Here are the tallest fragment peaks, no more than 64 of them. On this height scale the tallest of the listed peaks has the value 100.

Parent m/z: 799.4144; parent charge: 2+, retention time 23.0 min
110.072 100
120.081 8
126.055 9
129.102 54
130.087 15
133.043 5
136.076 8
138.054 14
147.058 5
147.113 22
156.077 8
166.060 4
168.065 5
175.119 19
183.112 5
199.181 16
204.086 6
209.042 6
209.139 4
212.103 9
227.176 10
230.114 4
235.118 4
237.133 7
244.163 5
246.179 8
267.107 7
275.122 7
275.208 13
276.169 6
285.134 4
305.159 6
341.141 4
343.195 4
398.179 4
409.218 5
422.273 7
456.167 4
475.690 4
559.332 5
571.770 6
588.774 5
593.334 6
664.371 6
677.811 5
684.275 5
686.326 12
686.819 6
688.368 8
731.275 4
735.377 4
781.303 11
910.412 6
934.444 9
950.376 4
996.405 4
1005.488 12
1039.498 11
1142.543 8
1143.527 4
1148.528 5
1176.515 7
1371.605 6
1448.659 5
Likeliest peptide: LLTGAHAMDQ(deam)HFKK 98%
Mods: deamidation on Q10 | Formula: C71H112N20O20S | Precursor mass error: +3.8 ppm | Backbone bonds with an ion: 9 of 13 | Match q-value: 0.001 | Protein: Glucose-6-phosphate isomerase (M513_06373, A0A085M671) | Observed mass: 1596.814 Da
Peak identities:
110.072 100 imm H
120.081 8 imm F
126.055 9 n/a
129.102 54 y1-H2O
130.087 15 y1-NH3
133.043 5 n/a
136.076 8 n/a
138.054 14 n/a
147.058 5 n/a
147.113 22 y1
156.077 8 n/a
166.060 4 n/a
168.065 5 n/a
175.119 19 n/a
183.112 5 n/a
199.181 16 a2
204.086 6 n/a
209.042 6 n/a
209.139 4 n/a
212.103 9 internal TGA-H2O
227.176 10 b2
230.114 4 internal TGA
235.118 4 n/a
237.133 7 n/a
244.163 5 n/a
246.179 8 n/a
267.107 7 internal Q(deam)H
275.122 7 n/a
275.208 13 y2
276.169 6 internal FK
285.134 4 internal HF
305.159 6 n/a
341.141 4 n/a
343.195 4 internal LTGA
398.179 4 n/a
409.218 5 n/a
422.273 7 y3
456.167 4 n/a
475.690 4 n/a
559.332 5 y4
571.770 6 y9 2+
588.774 5 b11 2+
593.334 6 b6
664.371 6 b7
677.811 5 y12-NH3 2+
684.275 5 n/a
686.326 12 y12 2+
686.819 6 n/a
688.368 8 y5
731.275 4 n/a
735.377 4 n/a
781.303 11 n/a
910.412 6 n/a
934.444 9 y7
950.376 4 n/a
996.405 4 n/a
1005.488 12 y8
1039.498 11 b10
1142.543 8 y9
1143.527 4 n/a
1148.528 5 n/a
1176.515 7 n/a
1371.605 6 n/a
1448.659 5 n/a

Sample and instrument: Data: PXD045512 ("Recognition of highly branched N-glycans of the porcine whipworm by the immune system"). The sample was obtained from Trichuris suis. The protease used was trypsin. Source instrument: Q Exactive.